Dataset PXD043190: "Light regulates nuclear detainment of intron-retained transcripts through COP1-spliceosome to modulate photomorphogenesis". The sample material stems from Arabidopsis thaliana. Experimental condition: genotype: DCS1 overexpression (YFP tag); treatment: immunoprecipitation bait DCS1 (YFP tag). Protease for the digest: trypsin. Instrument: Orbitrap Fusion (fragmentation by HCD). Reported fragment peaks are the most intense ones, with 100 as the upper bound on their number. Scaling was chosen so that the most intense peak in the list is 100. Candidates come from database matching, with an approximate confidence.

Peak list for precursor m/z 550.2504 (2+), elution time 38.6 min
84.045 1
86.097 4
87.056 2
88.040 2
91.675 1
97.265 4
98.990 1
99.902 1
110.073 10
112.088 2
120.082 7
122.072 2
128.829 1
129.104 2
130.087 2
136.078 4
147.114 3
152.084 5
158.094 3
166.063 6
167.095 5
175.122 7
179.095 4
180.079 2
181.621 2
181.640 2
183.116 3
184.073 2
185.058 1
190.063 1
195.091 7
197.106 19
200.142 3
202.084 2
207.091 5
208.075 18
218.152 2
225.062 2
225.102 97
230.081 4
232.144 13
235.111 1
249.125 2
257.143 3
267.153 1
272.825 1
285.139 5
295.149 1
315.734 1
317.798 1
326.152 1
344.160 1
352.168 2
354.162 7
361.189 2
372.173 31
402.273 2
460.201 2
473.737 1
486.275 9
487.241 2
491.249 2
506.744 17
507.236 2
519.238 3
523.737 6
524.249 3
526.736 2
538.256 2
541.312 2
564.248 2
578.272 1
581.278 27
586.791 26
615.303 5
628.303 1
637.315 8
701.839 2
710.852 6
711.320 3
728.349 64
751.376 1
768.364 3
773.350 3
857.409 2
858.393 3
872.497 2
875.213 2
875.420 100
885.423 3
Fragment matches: 175.122 y1 +R, 232.144 y2 +G, 361.189 y3 +E, 581.278 y5 +GY, 728.349 y6 +F, 875.420 y7 +F, 506.744 y8++ +H, 225.102 b2 +SH, 372.173 b3 +F, 158.094 y1-NH3, 344.160 y3-NH3, 564.248 y5-NH3, 711.320 y6-NH3, 857.409 y7-H2O, 858.393 y7-NH3, 207.091 b2-H2O, 354.162 b3-H2O, 197.106 a2, 257.143 int HF-CO, 267.153 int FF-CO, 285.139 int HF, 295.149 int FF, 84.045 E-H2O immonium, 110.073 H immonium, 112.088 R-NH3 immonium, 120.082 F immonium, 136.078 Y immonium
Sequence: SHFFGYEGR
Reliability: very strong
Modified residues: none
Chemical formula: C51H66N14O14
Precursor neutral mass: 1098.486 Da
Residues whose order the peaks leave open: G5-Y6